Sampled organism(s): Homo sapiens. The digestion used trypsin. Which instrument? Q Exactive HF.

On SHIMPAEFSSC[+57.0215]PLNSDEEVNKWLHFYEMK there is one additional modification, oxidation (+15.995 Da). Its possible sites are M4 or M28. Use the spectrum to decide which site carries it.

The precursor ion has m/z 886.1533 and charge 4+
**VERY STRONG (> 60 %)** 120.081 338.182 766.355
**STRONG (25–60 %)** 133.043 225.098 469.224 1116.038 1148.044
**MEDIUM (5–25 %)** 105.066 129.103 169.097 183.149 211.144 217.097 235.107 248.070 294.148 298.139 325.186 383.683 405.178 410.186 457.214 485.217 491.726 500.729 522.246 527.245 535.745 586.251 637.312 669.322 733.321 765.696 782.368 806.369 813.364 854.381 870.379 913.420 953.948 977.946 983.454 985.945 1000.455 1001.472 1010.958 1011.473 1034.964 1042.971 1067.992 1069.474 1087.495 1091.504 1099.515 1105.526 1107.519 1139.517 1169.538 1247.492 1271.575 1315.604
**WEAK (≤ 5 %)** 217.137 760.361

Placement on M28 fits b4+ at 469.224, b7+ at 766.355 and y18++ at 1148.044; placement on M4 does not. It sits on M28: SHIMPAEFSSC[+57.0215]PLNSDEEVNKWLHFYEM[+15.9949]K.

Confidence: secure, 99%
Fragment annotation:
mz,ion
120.08,Imm-F
766.36,b7+
338.18,b3+
225.10,b2+
133.04,Imm-C(cam)
1148.04,y18++
469.22,b4+
1116.04,y18-CH4SO++
733.32,y5+
183.15,PL-CO internal
1042.97,y16++
457.21,b8++
913.42,b8+
298.14,PAE internal
637.31,b6+
1139.52,y18-NH3++
485.22,C[+57.0215]PLN internal
294.15,y2+
870.38,y6+
325.19,PLN internal
1069.47,b10-H2O+
500.73,b9++
985.95,y15++
129.10,y1-H2O+
211.14,PL internal
1099.52,y17++
586.25,y4+
1000.46,b9+
669.32,y5-CH4SO+
383.68,b7++
765.70,y18+++
1169.54,y8+
983.45,y7+
217.10,FS-H2O internal
491.73,b9-H2O++
1271.58,y20++
235.11,FS internal
405.18,y3-H2O+
953.95,y15-CH4SO++
527.25,PLNSD internal
1087.50,b10+
169.10,PA internal
248.07,SC[+57.0215] internal